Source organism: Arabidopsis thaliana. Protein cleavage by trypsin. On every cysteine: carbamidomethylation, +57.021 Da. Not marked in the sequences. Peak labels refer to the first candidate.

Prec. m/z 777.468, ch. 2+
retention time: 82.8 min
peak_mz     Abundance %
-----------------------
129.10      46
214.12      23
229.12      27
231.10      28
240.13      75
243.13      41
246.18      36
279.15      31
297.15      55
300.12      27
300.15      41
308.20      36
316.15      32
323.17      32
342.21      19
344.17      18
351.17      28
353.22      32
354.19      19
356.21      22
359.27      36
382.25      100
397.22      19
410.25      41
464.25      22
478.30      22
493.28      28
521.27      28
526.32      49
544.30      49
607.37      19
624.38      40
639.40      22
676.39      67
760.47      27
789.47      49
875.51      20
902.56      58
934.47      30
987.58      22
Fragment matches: 246.18 y2 +VK, 359.27 y3 +I, 676.39 y6 +STE, 789.47 y7 +L, 902.56 y8 +I, 240.13 b2 +[Gln->pyro-Glu]-QK, 297.15 b3 +G, 279.15 b3-18, 521.27 b5-18, 300.15 int. GIE
Interpretation: [Gln->pyro-Glu]-QKGIELILSTEIVK
Est. probability: 0.99
Elemental formula: C71H124N16O22
Monoisotopic mass: 1552.9076 Da
Bond coverage: 7 of 13
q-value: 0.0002
Observed mass: 1552.921 Da
Order not fixed by the main ion series: Q1-K2, I4-L6, S9-E11, V13-K14